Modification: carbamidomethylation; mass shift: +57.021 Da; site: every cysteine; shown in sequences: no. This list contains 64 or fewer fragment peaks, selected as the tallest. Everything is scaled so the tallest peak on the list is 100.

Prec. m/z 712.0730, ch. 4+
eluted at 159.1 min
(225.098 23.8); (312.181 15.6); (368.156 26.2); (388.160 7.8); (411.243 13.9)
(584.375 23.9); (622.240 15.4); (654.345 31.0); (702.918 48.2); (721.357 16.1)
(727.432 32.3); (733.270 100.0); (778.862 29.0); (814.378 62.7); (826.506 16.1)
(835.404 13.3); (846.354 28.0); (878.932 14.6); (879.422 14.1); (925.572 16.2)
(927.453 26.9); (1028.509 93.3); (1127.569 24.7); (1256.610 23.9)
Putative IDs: {"SHYCGQLNESLDGQEVTLCGWVHR": 0.99}
Modified residues: only the fixed ones
Theoretical neutral mass: 2844.2708 Da
Error: -2.8 ppm
Bonds covered: 16 of 23
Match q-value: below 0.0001
Protein: Aspartate--tRNA(Asp/Asn) ligase (aspS, Q88NJ4)
Location: 4-27
Assignments: y2 (312.18), y3 (411.24), y5 (654.35), y6 (814.38), y7 (927.45), y8 (1028.51), y9 (1127.57), y10 (1256.61), y12++ (721.36), y13++ (778.86), y14++ (835.40), y15++ (878.93), b2 (225.10), b3 (388.16), b6 (733.27), b7 (846.35)

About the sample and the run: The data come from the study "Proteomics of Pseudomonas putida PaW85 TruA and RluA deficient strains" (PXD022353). The sample derives from Pseudomonas putida KT2440. Experimental condition: strain: PaW85 (KT2440 isogenic); material: whole cells; genotype: rluA deletion; medium: M9 glucose + casamino acids; time: mid-log phase. Digested with trypsin. Acquired on LTQ Orbitrap XL.